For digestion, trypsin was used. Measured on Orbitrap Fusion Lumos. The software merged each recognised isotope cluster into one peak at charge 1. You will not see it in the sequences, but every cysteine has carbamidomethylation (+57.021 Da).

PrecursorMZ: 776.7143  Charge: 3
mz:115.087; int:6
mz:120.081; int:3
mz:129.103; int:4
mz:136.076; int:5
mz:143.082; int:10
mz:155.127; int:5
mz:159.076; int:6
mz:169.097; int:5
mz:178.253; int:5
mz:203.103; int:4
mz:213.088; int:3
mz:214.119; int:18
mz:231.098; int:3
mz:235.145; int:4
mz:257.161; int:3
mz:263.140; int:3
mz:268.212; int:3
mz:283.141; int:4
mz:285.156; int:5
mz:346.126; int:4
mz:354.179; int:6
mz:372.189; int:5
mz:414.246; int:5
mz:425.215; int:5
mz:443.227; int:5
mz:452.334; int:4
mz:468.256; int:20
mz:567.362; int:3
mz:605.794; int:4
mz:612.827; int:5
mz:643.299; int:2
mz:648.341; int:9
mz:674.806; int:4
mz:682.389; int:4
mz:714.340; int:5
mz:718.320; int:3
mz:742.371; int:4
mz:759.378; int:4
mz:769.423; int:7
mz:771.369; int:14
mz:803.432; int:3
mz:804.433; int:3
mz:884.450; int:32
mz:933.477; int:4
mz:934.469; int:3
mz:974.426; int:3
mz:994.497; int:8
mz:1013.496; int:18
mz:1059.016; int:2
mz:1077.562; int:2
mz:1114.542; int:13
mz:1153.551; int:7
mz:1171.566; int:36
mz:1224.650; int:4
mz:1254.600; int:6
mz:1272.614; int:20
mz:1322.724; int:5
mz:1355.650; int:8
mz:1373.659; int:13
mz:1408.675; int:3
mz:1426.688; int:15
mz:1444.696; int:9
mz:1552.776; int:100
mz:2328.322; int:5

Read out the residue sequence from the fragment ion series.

Precursor record: m/z 776.7143 | charge 3+ | neutral mass 2327.121 Da.

y ladder as read from the C-terminus, with water plus a proton (19.018) as the base:
y1 155.127: +136.109 = K(+8.01)
y2 268.212: +113.085 = L/I
y4 452.334: +184.122 = a gap that fits A + L/I (order open)
y5 567.362: +115.028 = D
y6 682.389: +115.027 = D
y7 769.423: +87.034 = S
y9 1013.496: +244.073 = a gap that fits D + E, or M(+15.99) + P (order open)
y10 1114.542: +101.046 = T
y11 1171.566: +57.024 = G
y12 1272.614: +101.048 = T
y13 1373.659: +101.045 = T
Delta (MH+ - last y): 954.47 = a gap (residues unknown)

From a start of one proton (1.007), the b ions read from the N-terminal end:
b2 143.082: +142.075 = perhaps A + A
b3 214.119: +71.037 = A
b4 285.156: +71.037 = A
b5 372.189: +87.033 = S
b6 443.227: +71.038 = A
b8 643.299: +200.072 = a gap that fits A + E (order open)
b9 714.340: +71.041 = A
b10 771.369: +57.029 = G
b11 884.450: +113.081 = L/I
b(n) 1444.696: +560.246 = a gap (residues unknown)

Given the precursor mass, the b ion at 884.450 and the y ion at 1373.659 break bonds that are 71.03 apart: A
Given the precursor mass, the b ion at 1444.696 and the y ion at 1013.496 break bonds that are 129.06 apart: E
Given the precursor mass, the b ion at 1444.696 and the y ion at 769.423 break bonds that are 115.02 apart: D

That gives {142.075}AASA{200.072}AGLATTGTEDSDD{184.122}LK(+8.01); these steps do not settle the rest. Leu and Ile weigh the same, so both are written L.

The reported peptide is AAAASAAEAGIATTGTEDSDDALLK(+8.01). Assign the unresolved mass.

142.075 = AA (calculated 142.074)
200.072 = AE (calculated 200.080)
184.122 = AL (calculated 184.121)
Calculated mass 2327.122 Da; observed 2327.121 Da.

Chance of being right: 99%
Ion assignments:
mz,ion
115.087,a2
143.082,b2
155.127,y1
159.076,AS internal
203.103,TT internal
213.088,TE-H2O internal
214.119,b3
231.098,TE internal
257.161,a4
268.212,y2
285.156,b4
346.126,TED internal
354.179,b5-H2O
372.189,b5
425.215,b6-H2O
443.227,b6
452.334,y4
567.362,y5
643.299,b8
682.389,y6
714.340,b9
769.423,y7
771.369,b10
884.450,b11
934.469,y19-H2O^2
1013.496,y9
1114.542,y10
1153.551,y11-H2O
1171.566,y11
1254.600,y12-H2O
1272.614,y12
1355.650,y13-H2O
1373.659,y13
1426.688,b17-H2O
1444.696,b17